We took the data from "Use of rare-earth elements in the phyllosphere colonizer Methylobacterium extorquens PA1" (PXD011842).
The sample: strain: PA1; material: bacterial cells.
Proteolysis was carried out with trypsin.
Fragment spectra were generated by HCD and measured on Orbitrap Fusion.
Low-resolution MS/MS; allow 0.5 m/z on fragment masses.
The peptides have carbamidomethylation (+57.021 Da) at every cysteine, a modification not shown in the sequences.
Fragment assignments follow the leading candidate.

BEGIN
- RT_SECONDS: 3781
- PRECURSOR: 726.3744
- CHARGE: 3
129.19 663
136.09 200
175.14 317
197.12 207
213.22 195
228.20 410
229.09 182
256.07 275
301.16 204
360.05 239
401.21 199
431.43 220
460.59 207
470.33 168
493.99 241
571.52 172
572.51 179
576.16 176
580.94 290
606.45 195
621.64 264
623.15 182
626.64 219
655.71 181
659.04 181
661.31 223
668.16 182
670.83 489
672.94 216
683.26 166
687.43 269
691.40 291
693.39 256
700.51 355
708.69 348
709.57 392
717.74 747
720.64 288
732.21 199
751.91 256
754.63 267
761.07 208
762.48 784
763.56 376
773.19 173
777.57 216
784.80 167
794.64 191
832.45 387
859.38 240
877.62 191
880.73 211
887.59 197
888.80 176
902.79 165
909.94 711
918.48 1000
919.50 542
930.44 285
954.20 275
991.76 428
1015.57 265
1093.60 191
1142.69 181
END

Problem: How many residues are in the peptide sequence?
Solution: A total of 21 residues.

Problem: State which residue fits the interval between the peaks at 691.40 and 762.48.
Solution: Taking the difference yields 71.08, in agreement with alanine (A), residue mass 71.04.

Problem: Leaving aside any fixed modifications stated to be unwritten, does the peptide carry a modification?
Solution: No modifications to list.

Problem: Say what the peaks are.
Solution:
175.14 → y1 +R
691.40 → y6
762.48 → y7 +A
431.43 → y8++ +V
918.48 → y9 +G
709.57 → y14++
661.31 → y19+++
197.12 → b2 +VP
930.44 → b9
580.94 → b11++ +ET
659.04 → b13++ +VG
708.69 → b14++ +V
794.64 → y16++ or b16++
909.94 → y18++ or b18++
720.64 → precursor-H2O+++
136.09 → imm Y
763.56 → y7 isotope
919.50 → y9 isotope

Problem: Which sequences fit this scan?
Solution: VPYTEGLGLETVGVATDDKGR
How sure: high